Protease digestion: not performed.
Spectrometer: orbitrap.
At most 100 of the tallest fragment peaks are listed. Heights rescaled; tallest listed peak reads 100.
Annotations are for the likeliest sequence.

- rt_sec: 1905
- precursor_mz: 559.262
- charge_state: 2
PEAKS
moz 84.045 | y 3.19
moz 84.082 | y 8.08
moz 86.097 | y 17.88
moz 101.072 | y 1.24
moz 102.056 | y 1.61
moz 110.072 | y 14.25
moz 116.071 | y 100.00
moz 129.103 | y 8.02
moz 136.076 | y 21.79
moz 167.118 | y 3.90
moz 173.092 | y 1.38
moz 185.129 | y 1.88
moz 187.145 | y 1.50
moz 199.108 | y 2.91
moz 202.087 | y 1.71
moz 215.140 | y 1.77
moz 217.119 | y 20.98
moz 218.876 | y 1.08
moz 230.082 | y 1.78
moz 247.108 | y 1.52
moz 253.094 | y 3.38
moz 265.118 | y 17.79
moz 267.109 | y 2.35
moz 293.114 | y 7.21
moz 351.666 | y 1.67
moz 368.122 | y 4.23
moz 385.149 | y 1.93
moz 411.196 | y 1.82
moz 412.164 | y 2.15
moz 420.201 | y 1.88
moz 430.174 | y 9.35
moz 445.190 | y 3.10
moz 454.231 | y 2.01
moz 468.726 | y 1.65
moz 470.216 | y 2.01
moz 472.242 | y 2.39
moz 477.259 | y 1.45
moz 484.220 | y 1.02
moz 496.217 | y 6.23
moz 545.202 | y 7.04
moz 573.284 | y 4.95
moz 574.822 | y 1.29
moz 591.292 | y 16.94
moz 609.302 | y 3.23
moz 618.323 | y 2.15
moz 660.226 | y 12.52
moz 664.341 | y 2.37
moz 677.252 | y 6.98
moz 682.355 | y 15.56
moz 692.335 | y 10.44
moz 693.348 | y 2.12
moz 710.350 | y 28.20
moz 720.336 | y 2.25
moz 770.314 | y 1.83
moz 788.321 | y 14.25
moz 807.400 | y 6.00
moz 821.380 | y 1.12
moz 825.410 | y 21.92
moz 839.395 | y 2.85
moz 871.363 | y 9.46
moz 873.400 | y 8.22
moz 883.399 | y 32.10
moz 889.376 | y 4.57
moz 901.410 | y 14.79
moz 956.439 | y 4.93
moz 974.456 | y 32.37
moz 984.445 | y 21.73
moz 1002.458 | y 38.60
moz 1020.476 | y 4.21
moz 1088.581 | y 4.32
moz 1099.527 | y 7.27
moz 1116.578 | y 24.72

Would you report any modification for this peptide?
No modifications to list.

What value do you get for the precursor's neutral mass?
Result 1116.509 Da; calc: (m/z − 1.00728) × 2.

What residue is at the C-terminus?
That is proline (P).

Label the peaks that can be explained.
116.071 -> y1 +P, 217.119 -> y2 +T, 825.410 -> y7, 293.114 -> b2 +YE, 430.174 -> b3 +H, 545.202 -> b4 +D, 660.226 -> b5 +D, 788.321 -> b6 +K, 901.410 -> b7 +L, 1002.458 -> b8 +T, 199.108 -> y2-H2O, 807.400 -> y7-H2O, 468.726 -> y8-H2O²⁺, 412.164 -> b3-H2O, 770.314 -> b6-H2O, 883.399 -> b7-H2O, 984.445 -> b8-H2O, 265.118 -> a2, 974.456 -> a8, 187.145 -> internal LT-CO, 215.140 -> internal LT, 253.094 -> internal HD, 267.109 -> internal EH, 368.122 -> internal HDD, 472.242 -> internal DDKL, 496.217 -> internal HDDK, 84.045 -> immonium E-H2O, 84.082 -> immonium K-NH3, 86.097 -> immonium L/I, 102.056 -> immonium E, 110.072 -> immonium H, 136.076 -> immonium Y

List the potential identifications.
YEHDDKLTP
Match confidence: near certain

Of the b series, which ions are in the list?
b2, b3, b4, b5, b6, b7 and b8.

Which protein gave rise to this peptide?
Radixin (RDX, P35241), residues 228 to 236.

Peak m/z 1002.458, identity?
m/z 1002.458 represents b8, namely the first 8 residues (YEHDDKLT), charge 1+.

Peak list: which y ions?
y1, y2 and y7.